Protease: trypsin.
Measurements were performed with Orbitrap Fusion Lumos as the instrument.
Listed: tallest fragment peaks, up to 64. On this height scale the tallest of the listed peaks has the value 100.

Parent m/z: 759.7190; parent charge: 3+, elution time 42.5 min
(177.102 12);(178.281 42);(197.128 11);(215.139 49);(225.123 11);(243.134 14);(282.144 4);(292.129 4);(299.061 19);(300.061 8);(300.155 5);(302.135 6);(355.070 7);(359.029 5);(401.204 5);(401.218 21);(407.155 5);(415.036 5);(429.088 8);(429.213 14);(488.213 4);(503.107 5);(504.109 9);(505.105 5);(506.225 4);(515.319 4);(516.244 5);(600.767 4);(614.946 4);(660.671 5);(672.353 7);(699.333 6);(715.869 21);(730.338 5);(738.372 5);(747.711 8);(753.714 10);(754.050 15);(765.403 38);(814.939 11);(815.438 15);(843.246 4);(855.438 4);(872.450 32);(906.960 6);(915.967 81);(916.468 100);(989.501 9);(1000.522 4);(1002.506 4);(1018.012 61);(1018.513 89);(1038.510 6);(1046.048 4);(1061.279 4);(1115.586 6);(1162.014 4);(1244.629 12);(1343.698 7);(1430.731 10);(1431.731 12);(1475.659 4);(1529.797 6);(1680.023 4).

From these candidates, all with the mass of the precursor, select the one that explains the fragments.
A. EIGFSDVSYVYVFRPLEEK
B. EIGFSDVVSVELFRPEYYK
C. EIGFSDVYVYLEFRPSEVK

EIGFSDVVSVELFRPEYYK, labeled B.

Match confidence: high
Peak annotations: 215.139 [a2] | 225.123 [b2-H2O] | 243.134 [b2] | 282.144 [b3-H2O] | 292.129 [int(GFS)] | 300.155 [b3] | 302.135 [int(SDV)] | 401.204 [int(SDVV)] | 407.155 [int(GFSD)] | 429.213 [b4-H2O] | 516.244 [b5-H2O] | 672.353 [y10^2+] | 699.333 [y5] | 715.869 [y11^2+] | 730.338 [b7-H2O] | 753.714 [prec-H2O^3+] | 754.050 [prec-NH3^3+] | 765.403 [y12^2+] | 814.939 [y13^2+] | 815.438 [y13^2+ M+1] | 855.438 [y6] | 872.450 [y14^2+] | 906.960 [y15-H2O^2+] | 915.967 [y15^2+] | 916.468 [y15^2+ M+1] | 989.501 [y16^2+] | 1002.506 [y7] | 1018.012 [y17^2+] | 1018.513 [y17^2+ M+1] | 1115.586 [y8] | 1244.629 [y9] | 1343.698 [y10] | 1430.731 [y11] | 1431.731 [y11 M+1] | 1529.797 [y12]